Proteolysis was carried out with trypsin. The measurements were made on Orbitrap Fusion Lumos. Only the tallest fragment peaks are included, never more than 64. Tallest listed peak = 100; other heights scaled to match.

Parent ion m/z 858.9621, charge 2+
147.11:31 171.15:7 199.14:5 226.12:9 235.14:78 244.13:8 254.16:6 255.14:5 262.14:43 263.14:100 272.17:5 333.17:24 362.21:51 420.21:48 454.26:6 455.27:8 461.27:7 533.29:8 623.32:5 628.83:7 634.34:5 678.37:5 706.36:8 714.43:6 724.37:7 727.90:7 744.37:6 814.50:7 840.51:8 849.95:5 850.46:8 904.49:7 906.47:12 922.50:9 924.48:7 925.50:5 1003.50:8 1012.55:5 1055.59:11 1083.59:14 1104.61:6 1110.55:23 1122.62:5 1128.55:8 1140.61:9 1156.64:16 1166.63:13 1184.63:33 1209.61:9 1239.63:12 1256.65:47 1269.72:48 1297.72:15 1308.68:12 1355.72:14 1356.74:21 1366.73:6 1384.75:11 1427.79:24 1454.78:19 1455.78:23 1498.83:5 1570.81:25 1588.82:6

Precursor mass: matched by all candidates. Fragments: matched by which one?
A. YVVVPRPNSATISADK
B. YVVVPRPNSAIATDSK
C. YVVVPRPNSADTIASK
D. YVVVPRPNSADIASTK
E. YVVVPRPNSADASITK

The answer is A, YVVVPRPNSATISADK. In terms of matched b and y ions, the counts are 24 for A, 16 for B, 16 for C, 16 for D and 16 for E.

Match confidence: 99%
What each peak is: b2+ 263.14, a2+ 235.14, b3+ 362.21, a12+ 1269.72, y4+ 420.21, y12+ 1256.65, y2+ 262.14, b11+ 1184.63, y1+ 147.11, b15+ 1570.81, a14+ 1427.79, y3+ 333.17, b14+ 1455.78, y14+ 1454.78, a11+ 1156.64, b12+ 1297.72, b10+ 1083.59, y13+ 1355.72, b11-H2O+ 1166.63, y12-NH3+ 1239.63, a10+ 1055.59, b13+ 1384.75, y5+ 533.29, y10+ 1003.50, precursor-H2O++ isotope 850.46, y2-H2O+ 244.13, y14++ 727.90, y12++ 628.83, b4+ 461.27, internal-VV-CO 171.15, b6+ 714.43, internal-PR 254.16, b13-H2O+ 1366.73, precursor-H2O++ 849.95, y13++ 678.37, internal-VV 199.14, internal-PRPNSA 623.32, y6+ 634.34, b9+ 1012.55